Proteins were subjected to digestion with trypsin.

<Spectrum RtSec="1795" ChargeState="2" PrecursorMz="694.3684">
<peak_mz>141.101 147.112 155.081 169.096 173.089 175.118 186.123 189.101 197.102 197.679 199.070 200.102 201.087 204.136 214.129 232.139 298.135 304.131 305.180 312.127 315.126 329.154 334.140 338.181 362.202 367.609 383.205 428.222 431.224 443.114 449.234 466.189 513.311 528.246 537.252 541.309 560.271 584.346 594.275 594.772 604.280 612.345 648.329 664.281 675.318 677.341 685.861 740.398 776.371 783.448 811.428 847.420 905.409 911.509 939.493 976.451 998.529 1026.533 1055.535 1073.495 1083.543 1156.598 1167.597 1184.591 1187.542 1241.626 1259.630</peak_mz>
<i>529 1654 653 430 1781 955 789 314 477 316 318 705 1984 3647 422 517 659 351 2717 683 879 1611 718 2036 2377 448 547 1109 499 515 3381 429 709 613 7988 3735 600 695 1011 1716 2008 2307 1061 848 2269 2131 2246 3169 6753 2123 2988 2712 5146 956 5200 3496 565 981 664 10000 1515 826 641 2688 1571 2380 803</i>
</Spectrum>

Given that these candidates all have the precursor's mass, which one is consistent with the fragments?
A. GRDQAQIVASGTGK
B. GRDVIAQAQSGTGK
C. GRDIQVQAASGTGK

B
Ion matches (b and y): 13 for A, 19 for B and 12 for C.

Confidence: 0.99
Peak annotations: 147.112 [y1], 204.136 [y2], 305.180 [y3], 362.202 [y4], 449.234 [y5], 648.329 [y7], 776.371 [y8], 847.420 [y9], 214.129 [b2], 329.154 [b3], 428.222 [b4], 541.309 [b5], 612.345 [b6], 740.398 [b7], 811.428 [b8], 939.493 [b9], 1026.533 [b10], 1083.543 [b11], 1184.591 [b12], 1241.626 [b13], 186.123 [y2-H2O], 431.224 [y5-H2O], 560.271 [y6-NH3], 1156.598 [y12-H2O], 197.102 [b2-NH3], 312.127 [b3-NH3], 513.311 [a5], 584.346 [a6], 998.529 [a10], 685.861 [precursor-NH3++], 200.102 [internal-AQ]
Likely also present: AENPAETAHEYR, charge 2, m/z 694.32; its peaks: 175.118 [y1], 201.087 [b2], 315.126 [b3], 338.181 [y2], 604.280 [y4], 675.318 [y5], 905.409 [y7], 1073.495 [y9], 1187.542 [y10]